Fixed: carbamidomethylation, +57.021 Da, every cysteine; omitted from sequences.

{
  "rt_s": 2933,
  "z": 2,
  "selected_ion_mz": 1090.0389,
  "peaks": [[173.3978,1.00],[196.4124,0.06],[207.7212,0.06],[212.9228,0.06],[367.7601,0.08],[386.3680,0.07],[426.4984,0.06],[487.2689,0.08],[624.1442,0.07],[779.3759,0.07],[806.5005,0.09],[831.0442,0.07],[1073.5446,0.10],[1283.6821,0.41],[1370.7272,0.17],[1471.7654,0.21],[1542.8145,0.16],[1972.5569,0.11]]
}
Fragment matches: {"487.27": "y4", "1073.54": "y9", "1283.68": "y11", "1370.73": "y12", "1471.77": "y13", "1542.81": "y14"}
ID: GDLSTYATSPIWSVVDGPWK
Probability correct: 90%
Not ruled out: nothing close
Mass error: -0.0 ppm | Matched intensity: 39% | Bonds covered: 6 of 19 | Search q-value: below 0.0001 | Protein match: Periplasmic oligopeptide-binding protein (oppA, A0A0D8FXN5) | Position in protein: 249-268 | Protein's organism: Ferrimicrobium acidiphilum | Residues whose order the peaks leave open: G1-Y6, P10-I11, W12-D16, G17-K20

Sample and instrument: The sample material stems from Ferrimicrobium acidiphilum DSM 19497. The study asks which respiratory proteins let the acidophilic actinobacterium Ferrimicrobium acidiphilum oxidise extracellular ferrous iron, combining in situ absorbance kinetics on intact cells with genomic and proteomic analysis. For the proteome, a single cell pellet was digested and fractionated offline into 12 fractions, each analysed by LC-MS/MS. The sample: run type: fraction series; strain: DSM 19497; material: cells; fraction: basic reverse phase fraction 03. Proteins were proteolysed with trypsin. Fragment spectra were generated by HCD and measured on Orbitrap Fusion.